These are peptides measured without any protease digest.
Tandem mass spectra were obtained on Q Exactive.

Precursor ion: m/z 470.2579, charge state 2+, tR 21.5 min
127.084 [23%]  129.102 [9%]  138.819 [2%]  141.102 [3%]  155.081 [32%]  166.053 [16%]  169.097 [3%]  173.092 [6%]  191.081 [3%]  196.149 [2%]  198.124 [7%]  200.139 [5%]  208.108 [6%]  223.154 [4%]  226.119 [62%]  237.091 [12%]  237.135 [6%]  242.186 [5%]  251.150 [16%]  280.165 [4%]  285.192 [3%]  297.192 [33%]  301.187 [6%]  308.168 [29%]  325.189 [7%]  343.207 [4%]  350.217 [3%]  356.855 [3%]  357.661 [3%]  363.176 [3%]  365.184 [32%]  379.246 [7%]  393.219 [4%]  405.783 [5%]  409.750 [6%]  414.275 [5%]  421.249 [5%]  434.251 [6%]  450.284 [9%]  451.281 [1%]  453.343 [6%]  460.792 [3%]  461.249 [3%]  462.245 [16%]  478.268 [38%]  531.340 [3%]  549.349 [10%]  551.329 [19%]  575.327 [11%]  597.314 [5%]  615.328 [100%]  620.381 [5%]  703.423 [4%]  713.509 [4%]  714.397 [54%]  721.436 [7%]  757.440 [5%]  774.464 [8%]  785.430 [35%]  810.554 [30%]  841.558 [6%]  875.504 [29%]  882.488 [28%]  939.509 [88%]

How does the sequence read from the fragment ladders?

Charge 2+ and m/z 470.2579 put the neutral mass of the precursor at 938.501 Da.

y-ion ladder, read starting at the C-terminus, from H2O plus a proton (19.018):
y1 166.053: +147.035 = M(+15.99)
y2 237.091: +71.038 = A
y3 365.184: +128.093 = K
y4 478.268: +113.084 = L/I
y5 615.328: +137.060 = H
y6 714.397: +99.069 = V
y7 785.430: +71.033 = A
y8 882.488: +97.058 = P
How far from the last y ion to MH+? 57.02 = G

The b ladder begins at 1.007 (a proton) and is read from the N-terminus:
b2 155.081: +154.074 = a gap consistent with G + P
b3 226.119: +71.038 = A
b4 325.189: +99.070 = V
b5 462.245: +137.056 = H
b6 575.327: +113.082 = L/I
b7 703.423: +128.096 = K
b8 774.464: +71.041 = A
From: last b ion; to: whole peptide (MH+ - H2O); difference: 147.03 = M(+15.99)

The assignment is GPAVHLKAM(+15.99), and calculation gives its mass as 938.501 Da. Telling L from I takes more than these masses.

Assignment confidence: confident, 99%
Assignments: 141.102 (internal PA-28); 155.081 (b_2); 166.053 (y_1); 169.097 (internal PA); 173.092 (y_2-64); 198.124 (a_3); 200.139 (internal KA); 208.108 (b_3-18); 223.154 (internal HL-28); 226.119 (b_3); 237.091 (y_2); 237.135 (internal VH); 242.186 (internal LK); 251.150 (internal HL); 297.192 (a_4); 301.187 (y_3-64); 308.168 (y_5^2+); 325.189 (b_4); 343.207 (b_7-18^2+); 350.217 (internal VHL); 365.184 (y_3); 379.246 (internal HLK); 393.219 (y_7^2+); 434.251 (a_5); 450.284 (internal HLKA); 461.249 (p-18^2+); 462.245 (b_5); 478.268 (y_4); 551.329 (y_5-64); 575.327 (b_6); 615.328 (y_5); 703.423 (b_7); 714.397 (y_6); 721.436 (y_7-64); 757.440 (b_8-17); 774.464 (b_8); 785.430 (y_7); 882.488 (y_8); 939.509 (p)